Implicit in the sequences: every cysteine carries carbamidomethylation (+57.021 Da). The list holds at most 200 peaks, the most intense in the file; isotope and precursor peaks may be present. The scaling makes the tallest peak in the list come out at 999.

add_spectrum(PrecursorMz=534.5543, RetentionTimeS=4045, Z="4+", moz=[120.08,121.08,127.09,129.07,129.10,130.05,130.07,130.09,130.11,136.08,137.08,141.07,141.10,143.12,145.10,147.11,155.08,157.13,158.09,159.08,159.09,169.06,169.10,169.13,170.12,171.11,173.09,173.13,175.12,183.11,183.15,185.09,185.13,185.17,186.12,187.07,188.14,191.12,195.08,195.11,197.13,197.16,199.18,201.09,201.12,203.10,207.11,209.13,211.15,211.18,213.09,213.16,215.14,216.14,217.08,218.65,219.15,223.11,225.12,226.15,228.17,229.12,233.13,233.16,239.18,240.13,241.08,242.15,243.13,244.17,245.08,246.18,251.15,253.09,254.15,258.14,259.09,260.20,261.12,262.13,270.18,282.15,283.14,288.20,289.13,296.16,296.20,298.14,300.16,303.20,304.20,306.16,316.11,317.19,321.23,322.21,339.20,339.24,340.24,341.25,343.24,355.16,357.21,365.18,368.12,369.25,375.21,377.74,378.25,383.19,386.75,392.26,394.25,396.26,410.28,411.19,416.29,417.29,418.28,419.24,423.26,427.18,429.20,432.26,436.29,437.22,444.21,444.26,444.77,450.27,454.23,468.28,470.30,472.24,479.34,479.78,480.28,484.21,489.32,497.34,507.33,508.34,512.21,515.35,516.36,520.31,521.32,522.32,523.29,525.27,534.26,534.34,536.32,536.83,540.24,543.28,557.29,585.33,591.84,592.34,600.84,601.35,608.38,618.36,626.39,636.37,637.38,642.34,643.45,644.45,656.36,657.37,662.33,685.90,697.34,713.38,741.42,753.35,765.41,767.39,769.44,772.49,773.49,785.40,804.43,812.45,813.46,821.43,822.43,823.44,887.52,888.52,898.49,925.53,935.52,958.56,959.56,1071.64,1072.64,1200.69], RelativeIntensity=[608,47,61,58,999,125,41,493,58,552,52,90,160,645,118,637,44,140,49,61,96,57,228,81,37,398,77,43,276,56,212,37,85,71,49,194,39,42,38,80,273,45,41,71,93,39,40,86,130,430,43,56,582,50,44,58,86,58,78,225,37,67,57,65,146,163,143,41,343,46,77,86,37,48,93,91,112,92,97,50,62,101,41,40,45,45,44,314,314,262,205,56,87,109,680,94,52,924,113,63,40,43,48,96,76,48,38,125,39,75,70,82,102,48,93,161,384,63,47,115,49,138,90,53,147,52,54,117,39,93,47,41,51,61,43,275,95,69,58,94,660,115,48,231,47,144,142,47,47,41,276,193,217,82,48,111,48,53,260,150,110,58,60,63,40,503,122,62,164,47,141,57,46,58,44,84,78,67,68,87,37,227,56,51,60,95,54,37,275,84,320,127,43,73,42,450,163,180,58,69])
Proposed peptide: KPIPAEEGLELADEKVLGVK
Reliability: firm
Runners-up: none in contention
Mods: none; Elemental formula: C96H163N23O31; Share of listed intensity explained: 65%; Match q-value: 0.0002; Observed mass: 2134.188 Da
Explained peaks: 129.10: y1-18 | 130.09: y1-17 | 141.10: PA-28 internal | 143.12: GL-28 internal | 147.11: y1 | 157.13: LA-28 internal | 159.08: EG-28 internal | 169.06: EG-18 internal | 169.10: PA internal | 171.11: GL internal | 173.09: AE-28 internal | 183.15: PI-28 internal | 185.13: LA internal | 185.17: VL-28 internal | 187.07: EG internal | 201.09: AE internal | 209.13: b2-17 | 211.15: PI internal | 213.16: VL internal | 215.14: LE-28 internal | 216.14: LE-28 internal M+1 | 217.08: DE-28 internal | 218.65: b4^2+ | 225.12: LE-18 internal | 226.15: b2 | 228.17: y2-18 | 240.13: EK-18 internal | 241.08: EE-18 internal | 243.13: LE internal | 245.08: DE internal | 246.18: y2 | 258.14: EK internal | 259.09: EE internal | 270.18: VLG internal | 282.15: EGL-18 internal | 298.14: PAE internal | 300.16: EGL internal | 303.20: y3 | 316.11: EEG internal | 321.23: b3-18 | 322.21: b3-17 | 339.20: EKV-18 internal | 339.24: b3 | 340.24: b3 M+1 | 341.25: KVL internal | 357.21: EKV internal | 369.25: VLGV internal | 377.74: y7-18^2+ | 378.25: y7-18^2+ M+1 | 386.75: y7^2+ | 416.29: y4 | 417.29: y4 M+1 | 418.28: b4-18 | 427.18: PAEE internal | 429.20: EEGL internal | 436.29: b4 | 444.21: ADEK internal | 444.26: y8^2+ | 444.77: y8^2+ M+1 | 470.30: EKVL internal | 472.24: DEKV internal | 479.34: a5 | 479.78: y9^2+ | 484.21: PAEEG internal | 489.32: b5-18 | 507.33: b5 | 508.34: b5 M+1 | 515.35: y5 | 516.36: y5 M+1 | 536.32: y10^2+ | 536.83: y10^2+ M+1 | 591.84: y11-18^2+ | 592.34: y11-18^2+ M+1 | 600.84: y11^2+ | 601.35: y11^2+ M+1 | 608.38: a6 | 618.36: b6-18 | 636.37: b6 | 637.38: b6 M+1 | 643.45: y6 | 644.45: y6 M+1 | 685.90: y13^2+ | 741.42: y14-18^2+ | 765.41: b7 | 772.49: y7 | 773.49: y7 M+1 | 804.43: b8-18 | 822.43: b8 | 823.44: b8 M+1 | 887.52: y8 | 888.52: y8 M+1 | 935.52: b9 | 958.56: y9 | 959.56: y9 M+1 | 1071.64: y10 | 1072.64: y10 M+1 | 1200.69: y11

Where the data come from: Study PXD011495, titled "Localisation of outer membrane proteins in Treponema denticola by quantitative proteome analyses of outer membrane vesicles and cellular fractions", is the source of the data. Material from Treponema denticola ATCC 35405 was analysed. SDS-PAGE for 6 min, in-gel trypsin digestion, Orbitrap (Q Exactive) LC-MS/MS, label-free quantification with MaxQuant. Recorded for this sample: strain: ATCC 35405. Proteolytic enzyme: trypsin. Acquisition instrument: Q Exactive.